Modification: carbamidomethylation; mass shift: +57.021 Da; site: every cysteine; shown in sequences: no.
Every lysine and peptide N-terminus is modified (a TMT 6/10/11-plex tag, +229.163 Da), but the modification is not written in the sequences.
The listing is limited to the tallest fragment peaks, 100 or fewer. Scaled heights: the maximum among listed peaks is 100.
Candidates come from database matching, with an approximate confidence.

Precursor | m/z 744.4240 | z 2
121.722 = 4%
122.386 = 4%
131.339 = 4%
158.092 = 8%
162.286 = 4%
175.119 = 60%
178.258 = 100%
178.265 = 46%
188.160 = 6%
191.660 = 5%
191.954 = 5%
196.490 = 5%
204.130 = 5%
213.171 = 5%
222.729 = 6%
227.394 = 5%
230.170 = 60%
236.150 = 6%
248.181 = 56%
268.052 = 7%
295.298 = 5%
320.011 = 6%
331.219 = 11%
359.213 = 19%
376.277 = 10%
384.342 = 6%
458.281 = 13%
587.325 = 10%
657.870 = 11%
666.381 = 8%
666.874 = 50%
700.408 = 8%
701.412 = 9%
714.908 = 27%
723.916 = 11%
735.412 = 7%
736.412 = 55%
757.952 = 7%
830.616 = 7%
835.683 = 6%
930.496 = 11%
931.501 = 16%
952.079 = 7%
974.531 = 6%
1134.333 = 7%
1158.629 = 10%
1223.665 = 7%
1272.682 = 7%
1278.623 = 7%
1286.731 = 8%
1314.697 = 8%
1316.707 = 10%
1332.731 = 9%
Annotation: 175.119 y1 +R; 331.219 y2 +R; 359.213 b1 +E; 458.281 b2 +V; 587.325 b3 +E; 700.408 b4 +L; 930.496 b6 +TE; 158.092 y1-NH3; 735.412 precursor-H2O^2+; 230.170 cleaved tag
Candidates: {"EVELTEINRR": "confident"}
Theoretical neutral mass: 1486.8306 Da
Mass error: +1.9 ppm
Share of listed intensity explained: 26%
Bond coverage: 7 of 9
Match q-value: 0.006
Observed mass: 1486.833 Da
Order not shown by the fragments: T5-E6, I7-N8

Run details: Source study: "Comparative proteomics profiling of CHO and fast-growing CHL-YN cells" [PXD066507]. Species of origin: Cricetulus griseus. Conditions of this sample: tmt channels: CHO-K1-IgG cells, CHL-YN-IgG cells, lung tissue (triplicates); fraction: 23. Proteins were digested with trypsin. Setup: Orbitrap Fusion Lumos, HCD.